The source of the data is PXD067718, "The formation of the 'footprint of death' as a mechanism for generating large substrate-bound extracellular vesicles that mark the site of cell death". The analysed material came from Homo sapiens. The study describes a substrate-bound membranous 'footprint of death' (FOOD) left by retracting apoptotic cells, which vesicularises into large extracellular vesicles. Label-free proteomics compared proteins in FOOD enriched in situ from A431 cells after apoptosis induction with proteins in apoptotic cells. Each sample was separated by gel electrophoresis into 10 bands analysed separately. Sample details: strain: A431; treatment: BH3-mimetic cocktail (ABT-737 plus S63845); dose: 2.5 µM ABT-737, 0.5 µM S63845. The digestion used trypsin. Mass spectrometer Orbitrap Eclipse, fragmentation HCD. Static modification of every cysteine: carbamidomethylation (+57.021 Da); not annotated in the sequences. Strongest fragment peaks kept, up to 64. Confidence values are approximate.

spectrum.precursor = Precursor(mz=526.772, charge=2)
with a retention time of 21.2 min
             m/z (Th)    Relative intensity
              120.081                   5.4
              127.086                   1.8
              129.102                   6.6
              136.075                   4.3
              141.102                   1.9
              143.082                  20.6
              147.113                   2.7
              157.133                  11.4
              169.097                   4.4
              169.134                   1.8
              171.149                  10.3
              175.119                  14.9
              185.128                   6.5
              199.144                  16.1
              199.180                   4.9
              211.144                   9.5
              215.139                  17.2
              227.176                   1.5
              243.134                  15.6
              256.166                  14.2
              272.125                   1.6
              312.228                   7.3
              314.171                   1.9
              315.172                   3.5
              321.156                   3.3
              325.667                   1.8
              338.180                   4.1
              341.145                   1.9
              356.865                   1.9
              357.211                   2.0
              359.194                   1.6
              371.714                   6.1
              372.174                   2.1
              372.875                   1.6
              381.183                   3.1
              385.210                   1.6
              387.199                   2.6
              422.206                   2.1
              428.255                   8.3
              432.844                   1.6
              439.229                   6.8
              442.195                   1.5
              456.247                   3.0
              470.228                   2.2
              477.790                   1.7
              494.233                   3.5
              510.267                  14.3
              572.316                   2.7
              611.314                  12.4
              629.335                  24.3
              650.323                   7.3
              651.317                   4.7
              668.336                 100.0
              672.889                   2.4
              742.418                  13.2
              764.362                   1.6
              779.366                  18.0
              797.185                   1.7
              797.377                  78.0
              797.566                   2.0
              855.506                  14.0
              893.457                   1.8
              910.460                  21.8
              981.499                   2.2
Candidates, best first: {"AALEGTATYR": "firm"}
Theoretical neutral mass: 1051.5298 Da | Matched intensity: 67% | Backbone bonds with an ion: 9 of 9 | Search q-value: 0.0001 | Source protein: Heme-binding protein 1 (HEBP1, Q9NRV9) | Residues: 153-162 | Taxon: Homo sapiens
Peak identities: Imm-Y at 136.08, b2 at 143.08, int AL-CO at 157.13, y1 at 175.12, int AL at 185.13, int LE-CO at 215.14, int LE at 243.13, b3 at 256.17, int ALE at 314.17, y2-NH3 at 321.16, y6-H2O++ at 325.67, y2 at 338.18, a4 at 357.21, b4 at 385.21, y3-NH3 at 422.21, y3 at 439.23, y4 at 510.27, y5 at 611.31, y6-H2O at 650.32, y6 at 668.34, y7-H2O at 779.37, y7 at 797.38, y8 at 910.46, y9 at 981.50
Likely co-fragmented peptide: VVLIGGKPDR [z=2] - b2 at 199.14, b3 at 312.23, y3 at 387.20, y5 at 572.32, y6 at 629.34, y7 at 742.42, y8 at 855.51